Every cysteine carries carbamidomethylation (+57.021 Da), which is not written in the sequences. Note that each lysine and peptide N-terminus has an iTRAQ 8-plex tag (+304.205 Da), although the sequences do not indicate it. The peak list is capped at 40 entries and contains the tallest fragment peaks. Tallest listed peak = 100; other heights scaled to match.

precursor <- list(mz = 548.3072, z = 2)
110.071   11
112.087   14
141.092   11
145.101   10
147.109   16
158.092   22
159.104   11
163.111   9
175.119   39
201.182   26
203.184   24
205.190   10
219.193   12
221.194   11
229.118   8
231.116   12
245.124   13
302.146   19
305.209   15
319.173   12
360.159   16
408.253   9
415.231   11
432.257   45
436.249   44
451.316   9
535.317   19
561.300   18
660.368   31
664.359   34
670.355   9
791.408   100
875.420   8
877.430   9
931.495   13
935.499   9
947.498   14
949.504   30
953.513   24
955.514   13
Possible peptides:
1) MVEIGSR	0.99
PTMs: only the fixed ones; Elemental formula: C39[13C]7H82N13[15N]O14S; Monoisotopic mass: 1094.6061 Da; Matched intensity: 43%; Measured neutral mass: 1094.600 Da; Order not shown by the fragments: G5-S6
Identified fragments: {"112.087": "immonium R-NH3", "158.092": "y1-NH3", "175.119": "y1", "229.118": "internal-VE", "245.124": "y2-NH3", "302.146": "y3-NH3", "319.173": "y3", "415.231": "y4-NH3", "432.257": "y4", "436.249": "b1", "535.317": "b2", "561.300": "y5", "660.368": "y6", "664.359": "b3"}

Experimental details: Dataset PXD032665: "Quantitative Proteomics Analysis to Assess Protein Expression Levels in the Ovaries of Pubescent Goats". The sample under study is from Capra hircus. Experimental condition: strain: Anhui white goat; material: ovary; itraq mix: prepubertal and pubertal ovaries. The digest was prepared with trypsin. Instrument of acquisition: Q Exactive HF.